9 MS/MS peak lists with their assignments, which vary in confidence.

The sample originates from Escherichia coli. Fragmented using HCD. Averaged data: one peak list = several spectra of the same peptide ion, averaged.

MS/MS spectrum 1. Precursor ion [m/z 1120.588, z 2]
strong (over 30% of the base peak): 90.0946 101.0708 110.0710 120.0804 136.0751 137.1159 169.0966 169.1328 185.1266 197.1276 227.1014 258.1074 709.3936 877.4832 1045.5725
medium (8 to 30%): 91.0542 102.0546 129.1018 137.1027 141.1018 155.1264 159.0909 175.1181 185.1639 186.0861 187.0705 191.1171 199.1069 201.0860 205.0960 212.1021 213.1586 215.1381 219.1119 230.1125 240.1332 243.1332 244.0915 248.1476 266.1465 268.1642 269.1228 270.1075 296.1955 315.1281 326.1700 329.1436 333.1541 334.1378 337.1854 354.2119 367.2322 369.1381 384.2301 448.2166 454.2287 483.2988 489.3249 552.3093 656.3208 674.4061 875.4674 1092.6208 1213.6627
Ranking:
  FGEK(+8)WTQPGNIVTNGAYTLK(+8), probability 90%
Molecular formula: C90[13C]12H154N22[15N]4O30
Cleavages seen: 5 of 19
Source protein: Periplasmic oligopeptide-binding protein OppA (oppA, P23843)
Species: Escherichia coli
Residues whose order the peaks leave open: F1-G2, K4-W5, T6-V12, T13-L19
Peak annotations: 101.0708: immonium Q, 102.0546: immonium E, 120.0804: immonium F, 136.0751: immonium Y, 137.1159: y1-H2O, 155.1264: y1, 159.0909: immonium W, 205.0960: b2, 334.1378: b3, 656.3208: b5, 875.4674: y8

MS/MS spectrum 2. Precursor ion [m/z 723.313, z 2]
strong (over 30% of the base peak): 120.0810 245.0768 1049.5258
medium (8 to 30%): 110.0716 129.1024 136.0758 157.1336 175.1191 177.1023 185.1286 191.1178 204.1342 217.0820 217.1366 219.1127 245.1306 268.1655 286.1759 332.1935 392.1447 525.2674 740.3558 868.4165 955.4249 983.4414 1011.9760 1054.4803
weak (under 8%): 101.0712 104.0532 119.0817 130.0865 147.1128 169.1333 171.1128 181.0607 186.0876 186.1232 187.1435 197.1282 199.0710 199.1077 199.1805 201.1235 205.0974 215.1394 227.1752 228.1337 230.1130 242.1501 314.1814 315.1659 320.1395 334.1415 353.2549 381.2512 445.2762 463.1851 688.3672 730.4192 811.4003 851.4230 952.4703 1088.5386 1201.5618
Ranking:
  DEFADGASY(no2)LQGK, probability 99%
Molecular formula: C61H88N16O25
Cleavages seen: 10 of 12
Source protein: Ketol-acid reductoisomerase (NADP(+)) (ilvC, P05793)
Species: Escherichia coli
Residues whose order the peaks leave open: D1-E2, S8-Y9
Peak annotations: 101.0712: immonium Q, 120.0810: immonium F, 129.1024: y1-H2O, 130.0865: y1-NH3, 136.0758: immonium Y, 147.1128: y1, 186.0876: int(QG), 186.1232: y2-H2O, 191.1178: int(FA-CO), 204.1342: y2, 217.0820: a2, 219.1127: int(FA), 242.1501: int(LQ), 245.0768: b2, 314.1814: y3-H2O, 315.1659: y3-NH3, 332.1935: y3, 334.1415: int(FAD), 392.1447: b3, 445.2762: y4, 463.1851: b4, 740.3558: y6, 811.4003: y7, 868.4165: y8, 983.4414: y9, 1054.4803: y10

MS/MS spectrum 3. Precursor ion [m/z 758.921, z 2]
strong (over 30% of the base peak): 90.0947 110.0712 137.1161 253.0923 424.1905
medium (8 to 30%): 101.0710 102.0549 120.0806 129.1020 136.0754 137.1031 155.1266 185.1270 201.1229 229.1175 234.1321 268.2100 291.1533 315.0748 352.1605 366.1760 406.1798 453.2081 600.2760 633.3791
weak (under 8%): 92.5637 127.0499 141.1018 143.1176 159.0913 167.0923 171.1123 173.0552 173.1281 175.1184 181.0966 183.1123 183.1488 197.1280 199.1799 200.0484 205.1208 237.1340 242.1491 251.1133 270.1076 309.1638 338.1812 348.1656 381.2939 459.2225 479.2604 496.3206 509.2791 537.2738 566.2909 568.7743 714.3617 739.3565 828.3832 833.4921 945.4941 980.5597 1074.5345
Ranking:
  GDK(+8)DIFTVHDILK(+8), probability 99%
Molecular formula: C56[13C]12H109N13[15N]4O21
Cleavages seen: 10 of 12
Source protein: Tryptophan synthase beta chain (trpB, P0A879)
Species: Escherichia coli
Residues whose order the peaks leave open: G1-D2, T7-V8
Peak annotations: 110.0712: immonium H, 120.0806: immonium F, 137.1161: y1-H2O, 155.1266: y1, 173.0552: b2, 268.2100: y2, 291.1533: b3-H2O, 309.1638: b3, 338.1812: int(TVH), 352.1605: int(VHD), 366.1760: int(HDI), 381.2939: y3, 406.1798: b4-H2O, 424.1905: b4, 453.2081: int(TVHD), 479.2604: int(HDIL), 496.3206: y4, 509.2791: a5, 537.2738: b5, 568.7743: b10++, 633.3791: y5, 833.4921: y7, 980.5597: y8

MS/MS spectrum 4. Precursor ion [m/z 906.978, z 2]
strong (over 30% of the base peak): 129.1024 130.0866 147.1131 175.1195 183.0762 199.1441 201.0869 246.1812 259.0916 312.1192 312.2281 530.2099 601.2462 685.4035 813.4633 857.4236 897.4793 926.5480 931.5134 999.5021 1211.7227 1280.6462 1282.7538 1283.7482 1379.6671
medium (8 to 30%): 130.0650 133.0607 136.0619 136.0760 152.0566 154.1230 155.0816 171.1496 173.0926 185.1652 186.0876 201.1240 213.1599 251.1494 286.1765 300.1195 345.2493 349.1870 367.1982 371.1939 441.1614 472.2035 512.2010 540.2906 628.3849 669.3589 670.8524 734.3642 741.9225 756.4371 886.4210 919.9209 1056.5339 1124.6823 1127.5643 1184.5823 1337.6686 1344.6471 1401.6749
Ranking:
  EAEEAASK(pam)IGAGPWVVK, probability 99%
Molecular formula: C81H129N21O26
Cleavages seen: 11 of 16
Source protein: Succinate--CoA ligase [ADP-forming] subunit beta (sucC, P0A836)
Species: Escherichia coli
Residues whose order the peaks leave open: E1-A2, E3-A5, S7-K8, P13-W14
Peak annotations: 129.1024: y1-H2O, 130.0866: y1-NH3, 147.1131: y1, 173.0926: a2, 183.0762: b2-H2O, 186.0876: int(GAG), 201.0869: b2, 246.1812: y2, 312.1192: b3-H2O, 345.2493: y3, 441.1614: b4-H2O, 512.2010: b5-H2O, 530.2099: b5, 601.2462: b6, 628.3849: y5, 685.4035: y6, 756.4371: y7, 813.4633: y8, 926.5480: y9, 1283.7482: y12

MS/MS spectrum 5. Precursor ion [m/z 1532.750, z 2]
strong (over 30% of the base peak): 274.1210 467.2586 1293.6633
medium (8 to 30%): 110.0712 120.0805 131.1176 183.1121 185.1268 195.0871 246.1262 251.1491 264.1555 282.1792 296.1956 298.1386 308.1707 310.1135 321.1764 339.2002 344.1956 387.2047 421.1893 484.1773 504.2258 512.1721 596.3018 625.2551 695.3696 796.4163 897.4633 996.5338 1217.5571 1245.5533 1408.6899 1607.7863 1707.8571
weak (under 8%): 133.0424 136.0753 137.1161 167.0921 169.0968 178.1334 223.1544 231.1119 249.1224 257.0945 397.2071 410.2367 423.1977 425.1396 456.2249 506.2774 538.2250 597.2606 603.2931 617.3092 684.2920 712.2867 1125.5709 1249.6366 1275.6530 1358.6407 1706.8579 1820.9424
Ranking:
  IC(cam)LFTVSDDGHLVAQDPAEVTTVEGAGPR(+10), probability 99%
Molecular formula: C125[13C]6H208N32[15N]4O46S
Cleavages seen: 18 of 28
Source protein: 6-phosphogluconolactonase (pgl, P52697)
Species: Escherichia coli
Residues whose order the peaks leave open: I1-C2, F4-H11, A14-Q15, P17-A18
Peak annotations: 110.0712: immonium H, 120.0805: immonium F, 133.0424: immonium C(cam), 167.0921: int(GH-CO), 169.0968: int(PA), 185.1268: y1, 195.0871: int(GH), 223.1544: int(HL-CO), 231.1119: int(FT-H2O), 246.1262: a2, 249.1224: int(FT), 251.1491: int(HL), 274.1210: b2, 282.1792: y2, 298.1386: int(PAE), 308.1707: int(GHL), 310.1135: int(DGH), 339.2002: y3, 387.2047: b3, 397.2071: int(PAEV), 410.2367: y4, 421.1893: int(C(cam)LF), 423.1977: int(DGHL), 425.1396: int(DDGH), 467.2586: y5, 596.3018: y6, 617.3092: b5-H2O, 695.3696: y7, 796.4163: y8, 897.4633: y9, 996.5338: y10, 1125.5709: y11, 1217.5571: a11, 1245.5533: b11, 1275.6530: y13-H2O, 1293.6633: y13, 1358.6407: b12, 1408.6899: y14, 1607.7863: y16, 1706.8579: y17, 1707.8571: y17 isotope

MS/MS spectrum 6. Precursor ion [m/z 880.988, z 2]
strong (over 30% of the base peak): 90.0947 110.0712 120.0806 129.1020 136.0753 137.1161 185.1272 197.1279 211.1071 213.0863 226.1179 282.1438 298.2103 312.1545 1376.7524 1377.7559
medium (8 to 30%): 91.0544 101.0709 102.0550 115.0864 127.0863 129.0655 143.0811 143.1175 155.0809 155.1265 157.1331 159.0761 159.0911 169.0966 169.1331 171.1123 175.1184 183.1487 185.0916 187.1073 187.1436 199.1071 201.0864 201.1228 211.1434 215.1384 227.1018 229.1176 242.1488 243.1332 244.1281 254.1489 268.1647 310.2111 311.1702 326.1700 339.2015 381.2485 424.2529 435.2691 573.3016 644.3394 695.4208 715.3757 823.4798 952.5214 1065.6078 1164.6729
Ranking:
  LNALPDVLEQFIHLR(-nh3), probability 60%
  another sequence or form, probability 40%
Peak annotations: 101.0709: immonium Q, 102.0550: immonium E, 110.0712: immonium H, 120.0806: immonium F, 211.1071: b2-NH3, 254.1489: y2-NH3, 282.1438: b3-NH3

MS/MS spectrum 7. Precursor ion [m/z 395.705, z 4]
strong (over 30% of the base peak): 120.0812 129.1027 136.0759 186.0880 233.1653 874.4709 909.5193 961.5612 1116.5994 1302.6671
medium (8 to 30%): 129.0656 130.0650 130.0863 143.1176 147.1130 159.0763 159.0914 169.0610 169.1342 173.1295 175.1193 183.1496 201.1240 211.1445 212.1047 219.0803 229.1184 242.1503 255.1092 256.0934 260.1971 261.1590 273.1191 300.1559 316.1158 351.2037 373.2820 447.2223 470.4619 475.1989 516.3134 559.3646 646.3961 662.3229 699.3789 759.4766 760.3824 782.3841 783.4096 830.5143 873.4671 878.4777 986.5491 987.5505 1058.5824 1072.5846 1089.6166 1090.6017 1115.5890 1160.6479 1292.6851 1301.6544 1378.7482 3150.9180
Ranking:
  GQSMAQM(ox)ALSWLLK, probability 60%
  GQSM(ox)AQMALSWLLK, probability 35%
These differ only in where the modification sits.
Source protein: L-glyceraldehyde 3-phosphate reductase (gpr, Q46851)
Species: Escherichia coli
Peak annotations under the best match: 129.1027: y1-H2O, 130.0863: y1-NH3, 147.1130: y1, 159.0914: immonium W, 169.0610: b2-NH3, 186.0880: b2, 255.1092: b3-H2O, 256.0934: b3-NH3, 260.1971: y2, 273.1191: b3, 373.2820: y3, 475.1989: b5, 559.3646: y4, 646.3961: y5, 759.4766: y6, 830.5143: y7

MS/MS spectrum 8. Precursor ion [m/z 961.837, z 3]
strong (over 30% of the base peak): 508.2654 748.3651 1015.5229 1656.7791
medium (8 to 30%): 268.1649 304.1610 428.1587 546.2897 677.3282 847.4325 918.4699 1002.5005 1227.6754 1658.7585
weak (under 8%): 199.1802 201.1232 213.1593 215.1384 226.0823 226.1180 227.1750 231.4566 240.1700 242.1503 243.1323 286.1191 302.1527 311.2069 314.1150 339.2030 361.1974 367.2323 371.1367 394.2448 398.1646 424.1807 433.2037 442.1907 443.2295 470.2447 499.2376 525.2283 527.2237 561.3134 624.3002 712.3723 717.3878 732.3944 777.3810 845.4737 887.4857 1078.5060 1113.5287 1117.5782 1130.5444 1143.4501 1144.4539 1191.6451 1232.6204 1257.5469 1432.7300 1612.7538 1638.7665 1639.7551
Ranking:
  YISTGGGAFLEFVEGKVLPAVAMLEER, probability 90%
Molecular formula: C132H207N31O39S
Cleavages seen: 9 of 26
Source protein: Phosphoglycerate kinase (pgk, P0A799)
Species: Escherichia coli
Residues whose order the peaks leave open: Y1-K16, V17-L18, E26-R27
Peak annotations: 201.1232: int(IS), 213.1593: int(VL), 215.1384: int(LE-CO), 242.1503: int(AVA), 243.1323: int(LE), 268.1649: int(PAV), 302.1527: int(VAM), 304.1610: y2, 339.2030: int(PAVA), 433.2037: y3, 470.2447: int(PAVAM), 508.2654: y9++, 546.2897: y4, 677.3282: y5, 748.3651: y6, 847.4325: y7, 918.4699: y8, 1015.5229: y9, 1227.6754: y11

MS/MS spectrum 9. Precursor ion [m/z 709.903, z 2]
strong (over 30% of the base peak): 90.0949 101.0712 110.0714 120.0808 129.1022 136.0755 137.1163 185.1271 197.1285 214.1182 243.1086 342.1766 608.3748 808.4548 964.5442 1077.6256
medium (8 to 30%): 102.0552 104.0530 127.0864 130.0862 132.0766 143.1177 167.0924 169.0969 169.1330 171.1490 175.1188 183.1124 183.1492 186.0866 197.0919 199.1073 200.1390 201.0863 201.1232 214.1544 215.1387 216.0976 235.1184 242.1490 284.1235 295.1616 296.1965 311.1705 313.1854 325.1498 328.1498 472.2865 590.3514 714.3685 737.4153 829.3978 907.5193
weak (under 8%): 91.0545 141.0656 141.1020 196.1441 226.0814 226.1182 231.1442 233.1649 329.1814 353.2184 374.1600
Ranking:
  VNQLGVAEPVVQR(+10), probability 99%
Molecular formula: C55[13C]6H105N15[15N]4O19
Cleavages seen: 9 of 12
Source protein: Protein translocase subunit SecD (secD, P0AG90)
Species: Escherichia coli
Residues whose order the peaks leave open: V1-N2, P9-V11
Peak annotations: 101.0712: immonium Q, 102.0552: immonium E, 185.1271: y1, 197.0919: b2-NH3, 214.1182: b2, 296.1965: int(PVV), 313.1854: y2, 325.1498: b3-NH3, 342.1766: b3, 608.3748: y5, 737.4153: y6, 808.4548: y7, 907.5193: y8, 964.5442: y9, 1077.6256: y10